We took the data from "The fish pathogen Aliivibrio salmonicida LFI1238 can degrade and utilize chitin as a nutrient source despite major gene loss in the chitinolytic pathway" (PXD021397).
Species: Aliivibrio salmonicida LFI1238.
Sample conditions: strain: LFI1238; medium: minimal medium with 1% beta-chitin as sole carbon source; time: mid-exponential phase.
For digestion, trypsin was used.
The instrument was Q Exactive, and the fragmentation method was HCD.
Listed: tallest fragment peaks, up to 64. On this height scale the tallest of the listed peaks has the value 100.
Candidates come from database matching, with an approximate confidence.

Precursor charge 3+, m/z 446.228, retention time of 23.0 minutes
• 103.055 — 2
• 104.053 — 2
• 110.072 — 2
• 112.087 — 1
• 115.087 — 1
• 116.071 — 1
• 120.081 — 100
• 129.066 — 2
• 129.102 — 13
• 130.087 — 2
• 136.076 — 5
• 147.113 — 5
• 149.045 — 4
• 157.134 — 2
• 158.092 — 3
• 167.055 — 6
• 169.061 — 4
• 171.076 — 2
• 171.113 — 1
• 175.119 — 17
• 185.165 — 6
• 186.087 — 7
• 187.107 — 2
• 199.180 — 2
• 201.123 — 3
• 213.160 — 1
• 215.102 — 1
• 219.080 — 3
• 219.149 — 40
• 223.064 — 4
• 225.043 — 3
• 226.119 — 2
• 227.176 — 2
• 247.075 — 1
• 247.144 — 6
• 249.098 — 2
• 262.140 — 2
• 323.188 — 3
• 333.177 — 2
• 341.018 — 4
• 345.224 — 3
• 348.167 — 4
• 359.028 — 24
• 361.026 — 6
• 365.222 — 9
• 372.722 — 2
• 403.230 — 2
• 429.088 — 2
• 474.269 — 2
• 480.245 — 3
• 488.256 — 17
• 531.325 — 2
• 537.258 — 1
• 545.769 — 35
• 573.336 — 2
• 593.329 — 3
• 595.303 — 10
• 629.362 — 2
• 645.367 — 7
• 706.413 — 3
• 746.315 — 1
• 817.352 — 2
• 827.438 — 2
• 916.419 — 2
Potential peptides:
* FVDMDRVEAVR (prob. 99%)
PTMs: none | Formula: C57H93N17O18S | Calculated mass: 1335.6605 Da | Share of listed intensity explained: 62% | Protein: Penicillin-binding protein activator LpoB (VSAL_I1298, B6EK33) | Protein's organism: Aliivibrio salmonicida | Measured neutral mass: 1335.662 Da | Stretches of unproven order: M4-D5, A9-V10
Marked peaks: y1+ 175.119, y3+ 345.224, y4+ 474.269, y5+ 573.336, y6++ 365.222, y8++ 488.256, y9++ 545.769, y10++ 595.303, b2+ 247.144, y1-NH3+ 158.092, y7-NH3+ 827.438, y9-NH3++ 537.258, a2+ 219.149, int. AV 171.113, int. VD-CO 187.107, int. VD 215.102, int. DM-CO 219.080, int. DM 247.075, Imm-M 104.053, Imm-R-NH3 112.087, Imm-F 120.081